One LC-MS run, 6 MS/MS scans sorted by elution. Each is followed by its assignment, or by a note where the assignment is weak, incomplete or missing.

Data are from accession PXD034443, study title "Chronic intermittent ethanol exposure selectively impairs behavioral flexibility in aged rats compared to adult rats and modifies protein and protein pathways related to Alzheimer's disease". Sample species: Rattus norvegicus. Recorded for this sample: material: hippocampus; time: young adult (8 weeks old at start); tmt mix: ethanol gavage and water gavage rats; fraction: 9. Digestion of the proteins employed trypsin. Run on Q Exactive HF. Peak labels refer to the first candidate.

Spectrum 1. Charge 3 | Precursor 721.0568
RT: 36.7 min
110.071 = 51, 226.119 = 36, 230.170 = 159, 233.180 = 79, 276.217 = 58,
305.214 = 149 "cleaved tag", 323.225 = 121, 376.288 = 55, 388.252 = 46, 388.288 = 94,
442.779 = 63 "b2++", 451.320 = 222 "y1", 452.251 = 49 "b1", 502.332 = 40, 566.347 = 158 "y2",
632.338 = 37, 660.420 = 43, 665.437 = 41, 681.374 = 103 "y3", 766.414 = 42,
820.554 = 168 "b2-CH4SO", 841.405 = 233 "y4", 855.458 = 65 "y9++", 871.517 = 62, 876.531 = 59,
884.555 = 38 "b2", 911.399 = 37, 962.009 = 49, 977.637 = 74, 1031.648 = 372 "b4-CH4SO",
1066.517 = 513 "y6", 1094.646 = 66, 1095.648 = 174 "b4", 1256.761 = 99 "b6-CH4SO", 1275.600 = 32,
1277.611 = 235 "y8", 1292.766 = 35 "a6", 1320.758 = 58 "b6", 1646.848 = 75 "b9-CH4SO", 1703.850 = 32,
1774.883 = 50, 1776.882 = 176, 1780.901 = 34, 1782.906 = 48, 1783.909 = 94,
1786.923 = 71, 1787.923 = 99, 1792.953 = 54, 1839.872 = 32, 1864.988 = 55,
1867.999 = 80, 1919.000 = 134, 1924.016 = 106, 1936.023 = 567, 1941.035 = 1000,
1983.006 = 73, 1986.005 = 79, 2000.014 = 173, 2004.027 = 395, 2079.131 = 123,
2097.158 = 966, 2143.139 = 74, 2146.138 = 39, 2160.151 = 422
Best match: (tmtpro)-M(ox)K(tmtpro)PNPQC(cam)DDK(tmtpro) (0.99)
Order taken from the database: P3-N4, P5-Q6

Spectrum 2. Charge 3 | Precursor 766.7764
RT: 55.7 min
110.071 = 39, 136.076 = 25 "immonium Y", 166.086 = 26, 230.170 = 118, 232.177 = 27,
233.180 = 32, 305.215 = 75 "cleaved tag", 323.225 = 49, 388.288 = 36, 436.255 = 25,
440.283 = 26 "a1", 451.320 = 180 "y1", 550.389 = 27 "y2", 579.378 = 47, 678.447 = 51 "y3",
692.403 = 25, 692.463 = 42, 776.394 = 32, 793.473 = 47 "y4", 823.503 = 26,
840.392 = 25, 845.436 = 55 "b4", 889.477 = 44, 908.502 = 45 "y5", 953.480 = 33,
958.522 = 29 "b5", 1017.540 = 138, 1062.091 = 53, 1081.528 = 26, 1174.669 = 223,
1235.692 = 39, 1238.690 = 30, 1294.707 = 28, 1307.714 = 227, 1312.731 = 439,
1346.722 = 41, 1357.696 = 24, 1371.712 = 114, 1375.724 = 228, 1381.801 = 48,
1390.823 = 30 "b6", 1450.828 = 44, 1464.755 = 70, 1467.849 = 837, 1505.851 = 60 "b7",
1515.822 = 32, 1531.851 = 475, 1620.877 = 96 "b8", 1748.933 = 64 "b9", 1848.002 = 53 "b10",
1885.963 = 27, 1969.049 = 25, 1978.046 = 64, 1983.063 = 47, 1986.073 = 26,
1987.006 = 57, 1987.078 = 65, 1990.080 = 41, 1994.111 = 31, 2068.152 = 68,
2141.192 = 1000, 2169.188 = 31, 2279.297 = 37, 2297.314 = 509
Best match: (tmtpro)-YFTELK(tmtpro)DDQVK(tmtpro) (0.90)
From protein: Hexokinase-1 (Hk1, P05708)
Order taken from the database: Y1-E4

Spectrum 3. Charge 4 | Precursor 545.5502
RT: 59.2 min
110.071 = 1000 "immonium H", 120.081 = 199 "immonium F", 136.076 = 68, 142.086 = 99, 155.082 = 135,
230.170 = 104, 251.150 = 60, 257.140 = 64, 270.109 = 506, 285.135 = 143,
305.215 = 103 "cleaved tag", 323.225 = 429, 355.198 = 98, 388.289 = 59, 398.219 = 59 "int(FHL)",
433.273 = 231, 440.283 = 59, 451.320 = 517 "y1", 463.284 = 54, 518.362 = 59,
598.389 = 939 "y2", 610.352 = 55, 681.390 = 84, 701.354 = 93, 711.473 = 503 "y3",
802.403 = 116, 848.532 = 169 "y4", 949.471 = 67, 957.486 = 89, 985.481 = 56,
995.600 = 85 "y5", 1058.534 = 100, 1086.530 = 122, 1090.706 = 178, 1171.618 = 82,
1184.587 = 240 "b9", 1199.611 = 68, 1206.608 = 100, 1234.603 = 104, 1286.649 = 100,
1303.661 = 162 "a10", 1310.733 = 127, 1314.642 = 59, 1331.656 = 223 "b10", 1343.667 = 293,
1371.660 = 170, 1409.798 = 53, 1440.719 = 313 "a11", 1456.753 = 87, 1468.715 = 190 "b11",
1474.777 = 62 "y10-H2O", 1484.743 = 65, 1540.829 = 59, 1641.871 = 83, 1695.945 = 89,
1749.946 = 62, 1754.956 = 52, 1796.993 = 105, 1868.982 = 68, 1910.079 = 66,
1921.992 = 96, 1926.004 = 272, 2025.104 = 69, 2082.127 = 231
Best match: (tmtpro)-PGDLTGHSDFHLFK(tmtpro) (0.85)
Order taken from the database: P1-D9

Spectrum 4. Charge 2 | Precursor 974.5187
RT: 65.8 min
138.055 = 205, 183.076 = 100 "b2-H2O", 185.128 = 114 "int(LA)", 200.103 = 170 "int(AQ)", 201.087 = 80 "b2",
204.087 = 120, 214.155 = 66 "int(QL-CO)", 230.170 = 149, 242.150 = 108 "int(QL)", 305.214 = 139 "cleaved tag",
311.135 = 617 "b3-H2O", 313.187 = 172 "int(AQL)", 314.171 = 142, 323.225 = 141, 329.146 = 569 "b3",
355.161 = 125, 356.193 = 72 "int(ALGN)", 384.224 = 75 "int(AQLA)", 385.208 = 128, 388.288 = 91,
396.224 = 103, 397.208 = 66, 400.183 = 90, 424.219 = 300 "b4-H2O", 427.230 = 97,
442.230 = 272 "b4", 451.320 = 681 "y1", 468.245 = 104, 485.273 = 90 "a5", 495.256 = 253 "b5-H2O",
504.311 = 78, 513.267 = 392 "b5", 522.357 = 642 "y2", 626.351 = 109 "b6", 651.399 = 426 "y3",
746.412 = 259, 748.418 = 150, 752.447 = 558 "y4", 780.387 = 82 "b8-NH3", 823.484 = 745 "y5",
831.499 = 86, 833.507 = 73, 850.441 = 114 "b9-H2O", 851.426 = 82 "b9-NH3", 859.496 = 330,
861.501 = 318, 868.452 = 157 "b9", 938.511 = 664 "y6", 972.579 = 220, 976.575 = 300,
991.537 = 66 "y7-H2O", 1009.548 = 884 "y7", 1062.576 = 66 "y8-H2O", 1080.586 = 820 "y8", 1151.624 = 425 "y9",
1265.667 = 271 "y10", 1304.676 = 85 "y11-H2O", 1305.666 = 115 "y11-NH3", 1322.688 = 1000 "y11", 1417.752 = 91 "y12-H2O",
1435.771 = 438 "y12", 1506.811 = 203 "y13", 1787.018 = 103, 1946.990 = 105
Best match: EAQLALGNAAADATEAK(tmtpro) (0.99)
Order taken from the database: E1-A2

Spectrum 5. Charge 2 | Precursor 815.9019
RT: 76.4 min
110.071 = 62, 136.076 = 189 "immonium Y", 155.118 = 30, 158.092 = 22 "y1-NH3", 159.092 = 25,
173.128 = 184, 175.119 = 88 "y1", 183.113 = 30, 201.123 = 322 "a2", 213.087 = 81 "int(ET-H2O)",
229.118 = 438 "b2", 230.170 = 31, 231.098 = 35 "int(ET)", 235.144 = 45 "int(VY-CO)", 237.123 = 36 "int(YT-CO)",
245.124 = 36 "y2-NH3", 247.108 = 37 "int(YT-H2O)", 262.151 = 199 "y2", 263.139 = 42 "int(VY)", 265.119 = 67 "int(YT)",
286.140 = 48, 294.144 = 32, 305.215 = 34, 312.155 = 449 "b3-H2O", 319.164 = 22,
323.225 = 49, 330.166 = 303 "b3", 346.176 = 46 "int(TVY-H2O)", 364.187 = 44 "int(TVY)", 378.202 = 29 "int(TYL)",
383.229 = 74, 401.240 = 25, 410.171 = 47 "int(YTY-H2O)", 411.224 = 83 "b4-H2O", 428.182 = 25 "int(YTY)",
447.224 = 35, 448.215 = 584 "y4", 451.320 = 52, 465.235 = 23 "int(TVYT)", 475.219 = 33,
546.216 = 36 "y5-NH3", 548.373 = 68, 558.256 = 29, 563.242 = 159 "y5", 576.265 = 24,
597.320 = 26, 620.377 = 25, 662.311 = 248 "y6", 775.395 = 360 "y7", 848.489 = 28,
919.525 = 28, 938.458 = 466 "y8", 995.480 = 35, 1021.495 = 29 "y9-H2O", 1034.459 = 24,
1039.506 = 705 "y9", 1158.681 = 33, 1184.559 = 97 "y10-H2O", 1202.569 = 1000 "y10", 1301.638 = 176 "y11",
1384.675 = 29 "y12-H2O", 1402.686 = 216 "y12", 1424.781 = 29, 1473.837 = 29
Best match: VETVYTYLVDGESR (0.99)
From protein: cGMP-dependent 3',5'-cyclic phosphodiesterase (Pde2a, Q01062)
Order taken from the database: V1-E2, G11-E12

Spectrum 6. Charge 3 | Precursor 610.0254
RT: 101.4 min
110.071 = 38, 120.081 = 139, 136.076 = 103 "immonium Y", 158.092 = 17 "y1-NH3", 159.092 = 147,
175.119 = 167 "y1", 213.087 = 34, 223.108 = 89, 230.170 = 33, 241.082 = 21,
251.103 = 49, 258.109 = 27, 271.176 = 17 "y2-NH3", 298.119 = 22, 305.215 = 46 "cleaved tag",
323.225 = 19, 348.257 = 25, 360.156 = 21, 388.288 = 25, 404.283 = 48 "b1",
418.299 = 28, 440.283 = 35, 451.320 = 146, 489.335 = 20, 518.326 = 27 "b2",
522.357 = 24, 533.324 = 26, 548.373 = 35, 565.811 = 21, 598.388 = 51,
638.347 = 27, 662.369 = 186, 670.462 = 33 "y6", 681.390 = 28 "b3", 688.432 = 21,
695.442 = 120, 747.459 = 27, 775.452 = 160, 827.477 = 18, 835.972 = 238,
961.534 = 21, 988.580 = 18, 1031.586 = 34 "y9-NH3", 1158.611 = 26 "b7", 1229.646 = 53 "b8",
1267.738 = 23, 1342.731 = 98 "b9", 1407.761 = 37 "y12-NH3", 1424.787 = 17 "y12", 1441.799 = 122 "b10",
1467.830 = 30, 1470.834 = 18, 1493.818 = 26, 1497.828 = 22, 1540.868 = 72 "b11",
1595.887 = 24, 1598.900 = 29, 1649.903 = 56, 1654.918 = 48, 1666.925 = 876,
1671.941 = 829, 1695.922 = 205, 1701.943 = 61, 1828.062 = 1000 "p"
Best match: (tmtpro)-VNYVVQEAIVVIR + a sodium ion in place of a proton (+21.982 Da) (site open) (0.40)